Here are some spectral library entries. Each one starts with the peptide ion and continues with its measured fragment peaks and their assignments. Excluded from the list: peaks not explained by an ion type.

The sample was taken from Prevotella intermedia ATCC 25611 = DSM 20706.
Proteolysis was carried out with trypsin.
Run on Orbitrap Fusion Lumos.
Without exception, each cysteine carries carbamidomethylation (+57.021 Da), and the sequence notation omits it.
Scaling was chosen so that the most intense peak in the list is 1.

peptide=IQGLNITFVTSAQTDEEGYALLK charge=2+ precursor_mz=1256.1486
136.075 [0.32] = immonium Y
228.135 [0.25] = int(LN)
242.150 [0.42] = b(2)
260.196 [0.26] = y(2)
299.172 [0.68] = b(3)
329.181 [0.30] = int(NIT)
413.214 [0.59] = int(QGLN)
444.315 [0.28] = y(4)
509.271 [1.00] = b(5)-NH3
607.382 [0.29] = y(5)
664.403 [0.51] = y(6)
922.490 [0.40] = y(8)
1337.657 [0.43] = y(12)
1424.681 [0.63] = y(13)
1425.691 [0.73] = y(13) isotope
1525.737 [0.87] = y(14)
1624.796 [0.44] = y(15)
1771.879 [0.31] = y(16)
1772.878 [0.52] = y(16) isotope
1872.910 [0.49] = y(17)
Estimated probability: 98%

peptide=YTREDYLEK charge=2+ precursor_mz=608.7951
86.096 [0.23] = immonium L/I
101.107 [0.05] = immonium K
102.054 [0.16] = immonium E
129.102 [0.80] = y(1)-H2O
130.086 [0.54] = y(1)-NH3
136.075 [0.39] = immonium Y
147.112 [0.93] = y(1)
237.123 [0.07] = a(2)
258.144 [0.65] = y(2)-H2O
276.155 [0.36] = y(2)
389.236 [0.05] = y(3)
421.218 [0.08] = b(3)
550.266 [0.07] = b(4)
552.302 [0.28] = y(4)
599.792 [0.43] = precursor-H2O++
665.287 [0.76] = b(5)
796.367 [0.08] = y(6)
828.350 [0.98] = b(6)
913.438 [0.42] = a(7)
941.434 [0.98] = b(7)
1042.482 [0.36] = a(8)
1070.475 [1.00] = b(8)
Estimated probability: 99%

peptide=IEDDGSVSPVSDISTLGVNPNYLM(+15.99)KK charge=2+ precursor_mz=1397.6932
243.134 [0.12] = b(2)
275.207 [0.12] = y(2)
276.137 [0.11] = int(M(+15.99)K)
284.160 [0.15] = int(VSP)
288.083 [0.13] = int(DDG)
375.115 [0.10] = int(DDGS)
375.166 [0.10] = int(PNY)
399.187 [0.29] = int(PVSD)
422.243 [0.25] = y(3)
471.330 [0.10] = y(4)-CH4SO
473.187 [0.14] = b(4)
512.271 [0.18] = int(PVSDI)
535.326 [0.25] = y(4)
599.231 [0.35] = b(6)-H2O
599.304 [0.26] = int(PVSDIS)
617.243 [0.16] = b(6)
688.314 [0.10] = a(7)
698.299 [0.24] = b(7)-H2O
698.388 [0.17] = y(5)
716.307 [0.20] = b(7)
763.377 [0.12] = int(PNYLM(+15.99)K)
785.330 [0.22] = b(8)-H2O
803.339 [0.19] = b(8)
845.487 [0.54] = y(7)-CH4SO
909.485 [1.00] = y(7)
959.529 [0.48] = y(8)-CH4SO
981.446 [0.10] = b(10)-H2O
996.529 [0.14] = y(18)++
1023.528 [0.73] = y(8)
1115.620 [0.56] = y(10)-CH4SO
1122.599 [0.10] = y(9)
1179.617 [0.77] = y(10)
1201.520 [0.12] = b(12)
1228.698 [0.14] = y(11)-CH4SO
1292.702 [0.24] = y(11)
1329.752 [0.17] = y(12)-CH4SO
1365.691 [0.18] = precursor-CH4SO++
1393.744 [0.15] = y(12)
1416.782 [0.37] = y(13)-CH4SO
1480.778 [0.44] = y(13)
1529.866 [0.15] = y(14)-CH4SO
1593.867 [0.15] = y(14)
1644.903 [0.10] = y(15)-CH4SO
1708.883 [0.11] = y(15)
1731.923 [0.22] = y(16)-CH4SO
1795.918 [0.23] = y(16)
1928.044 [0.31] = y(18)-CH4SO
1992.033 [0.32] = y(18)
Estimated probability: 99%

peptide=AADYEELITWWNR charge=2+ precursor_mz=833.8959
115.086 [0.19] = a(2)
136.076 [0.37] = immonium Y
143.081 [0.25] = b(2)
175.119 [0.20] = y(1)
258.108 [0.64] = b(3)
289.162 [0.28] = y(2)
475.241 [0.41] = y(3)
644.291 [0.21] = y(4)-NH3
661.318 [0.46] = y(4)
762.367 [1.00] = y(5)
875.452 [0.82] = y(6)
988.539 [0.51] = y(7)
989.536 [0.57] = y(7) isotope
1117.575 [0.71] = y(8)
1246.610 [0.24] = y(9)
Estimated probability: 99%

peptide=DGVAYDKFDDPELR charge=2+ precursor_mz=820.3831
120.080 [0.03] = immonium F
129.102 [0.19] = int(GV-CO)
136.075 [0.06] = immonium Y
157.097 [0.02] = int(GV)
173.055 [0.04] = b(2)
175.118 [0.10] = y(1)
207.112 [0.04] = int(AY-CO)
228.134 [0.02] = int(GVA)
235.107 [0.02] = int(AY)
244.129 [0.11] = a(3)
272.124 [0.38] = b(3)
288.203 [0.26] = y(2)
343.161 [0.16] = b(4)
350.134 [0.05] = int(AYD)
407.191 [0.04] = int(YDK)
478.229 [0.04] = a(5)
497.272 [0.03] = y(4)-NH3
506.223 [0.08] = b(5)
510.259 [0.03] = y(8)++
514.298 [1.00] = y(4)
621.249 [0.05] = b(6)
629.325 [0.09] = y(5)
649.307 [0.03] = y(10)++
649.805 [0.04] = y(10)++ isotope
684.824 [0.04] = y(11)++
744.350 [0.12] = y(6)
762.868 [0.05] = y(13)++
763.369 [0.07] = y(13)++ isotope
891.418 [0.24] = y(7)
896.410 [0.04] = b(8)
1011.431 [0.04] = b(9)
1019.511 [0.14] = y(8)
1117.516 [0.03] = y(9)-NH3
1126.466 [0.14] = b(10)
1134.538 [0.17] = y(9)
1297.601 [0.11] = y(10)
1298.604 [0.13] = y(10) isotope
1368.639 [0.11] = y(11)
Estimated probability: 99%